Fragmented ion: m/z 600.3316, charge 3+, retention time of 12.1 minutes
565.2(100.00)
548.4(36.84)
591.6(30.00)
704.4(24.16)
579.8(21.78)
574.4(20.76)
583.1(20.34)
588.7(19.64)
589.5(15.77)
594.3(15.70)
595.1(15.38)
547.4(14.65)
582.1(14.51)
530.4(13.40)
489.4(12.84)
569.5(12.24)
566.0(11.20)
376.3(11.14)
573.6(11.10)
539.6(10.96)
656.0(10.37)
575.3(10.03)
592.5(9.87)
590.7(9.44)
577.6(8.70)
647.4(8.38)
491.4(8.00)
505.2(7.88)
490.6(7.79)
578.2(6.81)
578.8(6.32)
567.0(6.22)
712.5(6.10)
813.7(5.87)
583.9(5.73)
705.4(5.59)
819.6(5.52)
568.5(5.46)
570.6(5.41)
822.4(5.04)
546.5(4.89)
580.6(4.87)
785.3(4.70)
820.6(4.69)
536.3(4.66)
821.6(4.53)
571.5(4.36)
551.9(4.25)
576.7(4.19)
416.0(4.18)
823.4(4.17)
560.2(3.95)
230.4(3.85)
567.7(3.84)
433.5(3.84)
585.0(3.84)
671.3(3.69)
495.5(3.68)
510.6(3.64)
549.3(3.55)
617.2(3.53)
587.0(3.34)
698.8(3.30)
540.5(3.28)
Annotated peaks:
m/z 376.3: y1
m/z 489.4: y2
m/z 495.5: b2
m/z 548.4: b7²⁺
m/z 588.7: y8²⁺
m/z 591.6: b8²⁺
m/z 656.0: b9²⁺
m/z 704.4: y4
m/z 705.4: y4+i
m/z 712.5: b10²⁺
m/z 819.6: y5
Candidates, best first: {"HK[+229.1629]EQNNDSQLK[+229.1629]": "99%"}
Elemental formula: C70[13C]8H129N21[15N]2O25
Precursor error: -0.5 ppm
Matched intensity: 25%
Bond coverage: 7 of 10
Taxon: Homo sapiens
Precursor neutral mass: 1797.973 Da

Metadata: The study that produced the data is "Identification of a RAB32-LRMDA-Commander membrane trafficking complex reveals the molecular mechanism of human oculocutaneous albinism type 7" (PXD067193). Material from Homo sapiens was analysed. Digest: trypsin. Acquired with CID fragmentation. The fragment scans are low resolution (about ±0.5 m/z).